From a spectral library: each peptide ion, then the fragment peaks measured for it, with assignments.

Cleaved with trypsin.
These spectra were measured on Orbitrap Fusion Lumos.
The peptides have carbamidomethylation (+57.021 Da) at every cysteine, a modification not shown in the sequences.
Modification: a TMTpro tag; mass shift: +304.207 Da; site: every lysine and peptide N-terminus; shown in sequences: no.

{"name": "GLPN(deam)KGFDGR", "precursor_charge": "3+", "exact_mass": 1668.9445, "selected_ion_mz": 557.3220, "mzs": [215.114, 226.815, 226.831, 230.170, 232.140, 233.181, 265.118, 291.112, 295.167, 304.171, 305.215, 317.678, 318.169, 319.108, 362.235, 388.289, 420.242, 447.326, 451.320, 475.319, 477.049, 492.284, 522.357, 534.284, 579.379, 598.323, 607.340, 617.321, 635.332, 652.358, 662.405, 680.424, 687.398, 719.913, 752.426, 754.913, 755.408, 755.911, 808.405, 822.424, 825.406, 826.411, 828.442, 829.438, 843.489, 844.492, 957.547, 964.502, 978.232, 983.556, 1036.506, 1156.032, 1195.641, 1279.670, 1281.698, 1283.692, 1347.684, 1351.681, 1353.700, 1355.703, 1357.719, 1359.709, 1361.716, 1389.688], "intensities": [11, 85, 46, 23, 100, 10, 10, 21, 24, 6, 27, 16, 6, 10, 16, 13, 53, 10, 87, 42, 7, 71, 41, 79, 85, 16, 11, 14, 54, 95, 13, 49, 45, 32, 15, 34, 36, 56, 12, 16, 32, 44, 13, 15, 9, 13, 8, 13, 6, 7, 7, 7, 14, 6, 8, 8, 21, 15, 12, 20, 11, 23, 17, 9], "assignment": ["y2-NH3", "", "", "", "y2", "", "", "", "", "", "intact tag", "", "", "", "b1", "", "", "a2", "", "b2", "", "y6 2+", "", "", "", "y8 2+", "", "", "", "", "b7 2+", "", "b4", "b8 2+", "int N(deam)KGF", "", "", "", "", "", "", "", "", "", "", "", "", "int PN(deam)KGFD", "", "y6", "", "", "y8", "", "", "", "", "", "", "", "", "", "", ""]}
Confidence: secure, 98%

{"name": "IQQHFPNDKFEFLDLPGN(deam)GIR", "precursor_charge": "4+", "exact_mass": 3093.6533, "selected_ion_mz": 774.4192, "mzs": [110.071, 226.811, 226.827, 230.170, 257.140, 273.682, 282.194, 305.214, 307.666, 345.224, 380.220, 383.731, 388.288, 392.243, 397.727, 406.240, 418.298, 439.756, 451.320, 460.251, 465.777, 479.774, 517.273, 546.356, 563.382, 591.810, 597.299, 614.324, 622.349, 642.837, 646.420, 661.426, 665.031, 674.414, 727.408, 742.443, 783.476, 790.423, 811.473, 842.435, 906.002, 906.503, 955.514, 958.542, 979.176, 1020.534, 1021.039, 1035.544, 1060.559, 1069.064, 1084.593, 1102.586, 1142.595, 1182.608, 1231.632, 1378.696, 1392.720, 1410.714, 1523.793, 1524.795, 1792.917, 1976.996, 1980.004, 2982.058], "intensities": [44, 9, 25, 6, 5, 8, 3, 7, 6, 59, 6, 10, 6, 66, 7, 74, 25, 5, 8, 10, 25, 26, 6, 33, 7, 3, 5, 43, 5, 5, 10, 23, 7, 100, 54, 9, 9, 18, 23, 13, 11, 16, 11, 11, 5, 4, 5, 6, 6, 56, 3, 13, 8, 4, 6, 5, 3, 12, 3, 3, 4, 4, 6, 7], "assignment": ["imm(H)", "", "", "", "", "", "", "intact tag", "y6 2+", "y3", "", "", "", "", "b4-NH3 2+", "b4 2+", "b1", "", "", "y4", "", "b5 2+", "y5", "b2", "", "", "y6-NH3", "y6", "", "b8 2+", "a3", "", "b11 3+", "b3", "y7", "", "a4", "", "b4", "y8", "y13 2+", "int PNDKF", "y9", "b5", "", "y15 2+", "y15 2+ isotope", "int PNDKFE", "y16-NH3 2+", "y16 2+", "", "y10", "y17 2+", "", "y11", "y12", "", "", "", "", "", "", "", ""]}
Confidence: secure, 99%